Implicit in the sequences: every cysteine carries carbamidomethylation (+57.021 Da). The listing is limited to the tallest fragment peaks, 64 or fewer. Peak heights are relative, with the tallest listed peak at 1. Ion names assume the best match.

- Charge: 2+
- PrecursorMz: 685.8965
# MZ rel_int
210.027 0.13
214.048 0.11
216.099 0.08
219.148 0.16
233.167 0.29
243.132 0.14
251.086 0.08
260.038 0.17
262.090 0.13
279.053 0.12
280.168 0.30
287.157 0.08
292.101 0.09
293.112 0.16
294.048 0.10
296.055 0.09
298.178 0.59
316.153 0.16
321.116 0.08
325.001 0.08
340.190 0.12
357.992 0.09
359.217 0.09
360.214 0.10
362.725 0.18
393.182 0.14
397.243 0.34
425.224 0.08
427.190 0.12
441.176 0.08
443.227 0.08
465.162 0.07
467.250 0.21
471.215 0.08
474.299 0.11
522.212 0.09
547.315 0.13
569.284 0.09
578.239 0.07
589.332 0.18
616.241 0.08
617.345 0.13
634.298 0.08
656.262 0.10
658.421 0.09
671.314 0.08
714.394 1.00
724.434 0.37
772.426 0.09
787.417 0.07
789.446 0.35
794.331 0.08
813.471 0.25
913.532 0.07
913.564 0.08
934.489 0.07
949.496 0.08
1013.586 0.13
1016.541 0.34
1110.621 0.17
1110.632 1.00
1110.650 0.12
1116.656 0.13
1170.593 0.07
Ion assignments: {"617.345": "y5", "714.394": "y6 +P", "813.471": "y7 +V", "1013.586": "y9 +TV", "1110.632": "y10 +P", "547.315": "y10-NH3(2+)", "233.167": "a2", "280.168": "internal PTV-H2O", "298.178": "internal PTV", "397.243": "internal PTVV"}
Plausible peptides: {"LFPTVVPIMTPR": "high, 90%"}
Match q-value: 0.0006
From protein: ATP-dependent RNA helicase MRH4, mitochondrial (MRH4, P53166)
Position in protein: 332-343
Taxon: Saccharomyces cerevisiae
Order not fixed by the main ion series: L1-F2, T4-V5, I8-R12

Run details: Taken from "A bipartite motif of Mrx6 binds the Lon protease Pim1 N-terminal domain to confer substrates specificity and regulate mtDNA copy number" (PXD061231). The sample analysed here came from Saccharomyces cerevisiae. Sample details: material: mitochondria. The proteins were cleaved with trypsin. Measurements were performed with impact II as the instrument. Note that fragments of known charge are reported as if singly charged.